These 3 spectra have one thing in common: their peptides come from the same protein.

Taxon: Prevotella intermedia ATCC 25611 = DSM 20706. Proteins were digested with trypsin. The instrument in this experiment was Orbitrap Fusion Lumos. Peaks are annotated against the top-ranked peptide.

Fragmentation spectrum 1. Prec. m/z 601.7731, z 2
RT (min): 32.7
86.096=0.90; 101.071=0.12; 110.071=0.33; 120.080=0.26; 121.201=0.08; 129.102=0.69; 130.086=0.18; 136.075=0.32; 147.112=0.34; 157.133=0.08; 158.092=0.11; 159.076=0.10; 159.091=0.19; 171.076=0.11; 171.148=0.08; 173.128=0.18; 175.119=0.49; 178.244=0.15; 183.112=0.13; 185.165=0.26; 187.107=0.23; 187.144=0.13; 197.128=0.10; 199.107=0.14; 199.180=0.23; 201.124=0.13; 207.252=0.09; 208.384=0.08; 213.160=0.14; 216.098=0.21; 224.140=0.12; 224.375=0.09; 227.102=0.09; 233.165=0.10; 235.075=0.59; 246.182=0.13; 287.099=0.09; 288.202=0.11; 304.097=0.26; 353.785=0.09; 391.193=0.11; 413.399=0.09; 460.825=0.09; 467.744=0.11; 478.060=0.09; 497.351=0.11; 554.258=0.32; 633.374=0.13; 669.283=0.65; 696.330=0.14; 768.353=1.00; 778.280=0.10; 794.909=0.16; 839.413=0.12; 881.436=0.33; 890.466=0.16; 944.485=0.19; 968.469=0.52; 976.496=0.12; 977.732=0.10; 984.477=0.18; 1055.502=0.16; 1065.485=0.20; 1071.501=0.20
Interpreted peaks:
mz,ion
175.119,y1
391.193,y3
554.258,y4
669.283,y5
768.353,y6
881.436,y7
968.469,y8
1055.502,y9
235.075,b2
158.092,y1-NH3
171.076,b2-CH4SO
304.097,b3-H2O
173.128,int(SI-CO)
183.112,int(SI-H2O)
185.165,int(IV-CO)
201.124,int(SI)
213.160,int(IV)
86.096,Imm-L/I
136.075,Imm-Y
Plausible peptides: {"M(+15.99)SSIVDYTDR": "almost certain, 99%"}

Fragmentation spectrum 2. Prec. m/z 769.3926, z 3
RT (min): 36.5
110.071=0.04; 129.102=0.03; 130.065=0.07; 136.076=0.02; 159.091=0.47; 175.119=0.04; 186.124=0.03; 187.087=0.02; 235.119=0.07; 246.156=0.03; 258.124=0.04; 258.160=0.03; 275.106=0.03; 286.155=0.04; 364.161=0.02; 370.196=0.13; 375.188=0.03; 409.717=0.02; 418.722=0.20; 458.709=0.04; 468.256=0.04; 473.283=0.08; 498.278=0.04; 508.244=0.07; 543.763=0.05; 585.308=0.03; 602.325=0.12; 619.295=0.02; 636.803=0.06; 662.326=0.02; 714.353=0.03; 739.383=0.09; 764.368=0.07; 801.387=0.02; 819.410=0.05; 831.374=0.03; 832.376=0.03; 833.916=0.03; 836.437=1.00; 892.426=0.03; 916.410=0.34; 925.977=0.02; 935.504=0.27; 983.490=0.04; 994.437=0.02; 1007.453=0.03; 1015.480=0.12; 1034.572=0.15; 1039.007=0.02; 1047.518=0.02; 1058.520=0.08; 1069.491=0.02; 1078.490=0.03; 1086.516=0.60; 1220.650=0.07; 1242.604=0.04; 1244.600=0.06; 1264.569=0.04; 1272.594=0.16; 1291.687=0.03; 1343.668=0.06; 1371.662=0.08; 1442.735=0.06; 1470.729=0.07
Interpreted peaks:
mz,ion
175.119,y1
473.283,y4
602.325,y5
739.383,y6
370.196,y6++
836.437,y7
418.722,y7++
935.504,y8
468.256,y8++
1034.572,y9
1220.650,y10
1291.687,y11
498.278,b4
585.308,b5
714.353,b6
801.387,b7
916.410,b8
458.709,b8++
1015.480,b9
508.244,b9++
1086.516,b10
543.763,b10++
1272.594,b11
636.803,b11++
1371.662,b12
1470.729,b13
819.410,y7-NH3
409.717,y7-H2O++
1069.491,b10-NH3
1058.520,a10
1244.600,a11
1343.668,a12
1442.735,a13
235.119,int(PH)
258.124,int(AW)
258.160,int(WV-CO)
286.155,int(WV)
364.161,int(PHE)
662.326,int(PHEANL)
110.071,Imm-H
159.091,Imm-W
Plausible peptides: {"RNNLSESDVAWVVPHEANLR": "almost certain, 99%"}

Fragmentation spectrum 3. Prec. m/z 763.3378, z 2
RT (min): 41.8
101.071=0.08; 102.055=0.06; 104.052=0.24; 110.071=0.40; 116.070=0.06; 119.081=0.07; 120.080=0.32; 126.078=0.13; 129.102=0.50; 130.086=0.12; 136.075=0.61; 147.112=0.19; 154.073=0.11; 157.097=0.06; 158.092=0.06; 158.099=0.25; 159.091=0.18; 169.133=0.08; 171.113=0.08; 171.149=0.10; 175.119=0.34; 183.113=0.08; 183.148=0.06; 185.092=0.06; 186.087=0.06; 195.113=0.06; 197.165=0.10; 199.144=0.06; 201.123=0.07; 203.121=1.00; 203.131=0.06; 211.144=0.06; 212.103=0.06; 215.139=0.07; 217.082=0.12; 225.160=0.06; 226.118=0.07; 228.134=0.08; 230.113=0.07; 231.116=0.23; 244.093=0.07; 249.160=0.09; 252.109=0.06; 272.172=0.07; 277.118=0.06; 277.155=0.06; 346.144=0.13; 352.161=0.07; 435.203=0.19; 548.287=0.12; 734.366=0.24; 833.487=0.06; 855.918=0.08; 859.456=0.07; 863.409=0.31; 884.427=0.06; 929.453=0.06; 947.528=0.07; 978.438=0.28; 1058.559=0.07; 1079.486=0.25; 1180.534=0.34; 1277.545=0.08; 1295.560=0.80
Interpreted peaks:
mz,ion
175.119,y1
435.203,y3
548.287,y4
734.366,y5
863.409,y6
978.438,y7
1079.486,y8
1180.534,y9
1295.560,y10
231.116,b2
346.144,b3
158.092,y1-NH3
1277.545,y10-H2O
203.121,a2
217.082,int(DT)
102.055,Imm-E
104.052,Imm-M
159.091,Imm-W
Plausible peptides: {"MVDTTDEWIMER": "almost certain, 99%"}

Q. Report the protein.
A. Beta-ketoacyl-[acyl-carrier-protein] synthase III (fabH, A0A2A6EH02).

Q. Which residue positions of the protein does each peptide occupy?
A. MVDTTDEWIMER (28-39), MSSIVDYTDR (146-155), RNNLSESDVAWVVPHEANLR (243-262).

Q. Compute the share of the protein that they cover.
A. They cover 12% of the protein, 42 of its 339 residues.